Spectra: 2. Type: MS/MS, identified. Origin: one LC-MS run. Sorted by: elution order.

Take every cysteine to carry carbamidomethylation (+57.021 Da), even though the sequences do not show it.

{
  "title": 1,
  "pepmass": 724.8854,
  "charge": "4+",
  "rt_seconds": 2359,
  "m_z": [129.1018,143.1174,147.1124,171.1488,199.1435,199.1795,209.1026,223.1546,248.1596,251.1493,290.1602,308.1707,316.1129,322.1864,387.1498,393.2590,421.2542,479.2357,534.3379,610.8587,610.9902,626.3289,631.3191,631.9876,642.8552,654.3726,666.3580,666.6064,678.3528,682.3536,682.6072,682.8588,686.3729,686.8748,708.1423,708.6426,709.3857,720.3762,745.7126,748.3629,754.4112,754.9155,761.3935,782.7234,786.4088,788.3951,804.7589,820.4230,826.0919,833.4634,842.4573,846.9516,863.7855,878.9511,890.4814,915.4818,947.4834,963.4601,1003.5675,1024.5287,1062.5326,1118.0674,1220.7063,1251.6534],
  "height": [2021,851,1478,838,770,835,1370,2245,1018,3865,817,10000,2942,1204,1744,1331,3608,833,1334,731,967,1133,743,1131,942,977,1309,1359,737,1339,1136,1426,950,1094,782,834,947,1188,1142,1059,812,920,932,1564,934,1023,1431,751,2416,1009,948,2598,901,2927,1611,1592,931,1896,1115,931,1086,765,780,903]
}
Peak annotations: y1 +K 147.1124, y2 +T 248.1596, y6 748.3629, y11^2 642.8552, y12^2 +S 686.3729, y14^2 +AE 786.4088, y16^2 +GQ 878.9511, y17^2 +H 947.4834, y17^3 631.9876, y21^2 1118.0674, y21^3 745.7126, y22^3 +Q 788.3951, y23^3 +L 826.0919, y24^3 +L 863.7855, y25^4 +H 682.3536, b3 +VAH 308.1707, b4 +L 421.2542, b5 +L 534.3379, b9 890.4814, b10 +L 1003.5675, y1-H2O 129.1018, y11-CH4SO 1220.7063, y11-CH4SO^2 610.8587, y12-CH4SO^2 654.3726, y14-CH4SO^2 754.4112, y16-CH4SO^2 846.9516, y17-CH4SO^2 915.4818, b3-H2O 290.1602, a2 143.1174, a4 393.2590, precursor-H2O^4 720.3762, int. AH 209.1026, int. HL-CO 223.1546, int. HL 251.1493, int. AHL 322.1864, y25^4 13C 682.6072, y25^4 13C2 682.8588, y12^2 13C 686.8748, y14-CH4SO^2 13C 754.9155
Call: VAHLLQGGNLHGQAESPLGIRPQQM[Oxidation]TK
Posterior probability: 99%

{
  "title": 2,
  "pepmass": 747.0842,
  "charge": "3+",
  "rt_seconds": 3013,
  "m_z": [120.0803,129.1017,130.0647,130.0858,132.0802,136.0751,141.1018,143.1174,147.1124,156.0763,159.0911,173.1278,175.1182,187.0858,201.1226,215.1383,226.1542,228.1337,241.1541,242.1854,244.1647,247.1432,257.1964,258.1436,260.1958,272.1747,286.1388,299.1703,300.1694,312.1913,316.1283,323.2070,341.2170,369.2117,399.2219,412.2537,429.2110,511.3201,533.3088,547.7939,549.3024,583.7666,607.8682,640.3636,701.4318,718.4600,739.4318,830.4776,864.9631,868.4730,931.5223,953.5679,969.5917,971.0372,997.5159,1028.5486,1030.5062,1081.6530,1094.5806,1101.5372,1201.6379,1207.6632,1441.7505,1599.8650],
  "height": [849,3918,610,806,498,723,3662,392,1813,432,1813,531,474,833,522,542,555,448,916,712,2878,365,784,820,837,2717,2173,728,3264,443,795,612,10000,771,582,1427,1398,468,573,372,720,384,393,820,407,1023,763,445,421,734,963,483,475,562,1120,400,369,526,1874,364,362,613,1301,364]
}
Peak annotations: y1 +K 147.1124, y2 +P 244.1647, y3 +P 341.2170, y4 +A 412.2537, y5 +V 511.3201, y6 +E 640.3636, y7 +V 739.4318, y8 +E 868.4730, y9 +E 997.5159, y13 1441.7505, b2 +LW 300.1694, b3 +E 429.2110, b13 1599.8650, b14^2 +E 864.9631, y1-H2O 129.1017, y1-NH3 130.0858, y2-H2O 226.1542, y3-H2O 323.2070, a2 272.1747, int. SI-CO 173.1278, int. SI 201.1226, int. LK 242.1854, int. KK 257.1964, int. WE 316.1283, int. VEVA 399.2219, imm F 120.0803, imm W 159.0911
Call: LWELKKPFSIEEVEVAPPK
Posterior probability: 99%

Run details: The sample originates from Homo sapiens. Sample details: clinical group: histologically normal; time: fetal; material: liver; extract: basic reversed-phase peptide fractionation; method: basic reversed-phase fractionation, LTQ Orbitrap Elite; fraction: 02. Spectra were acquired by HCD fragmentation.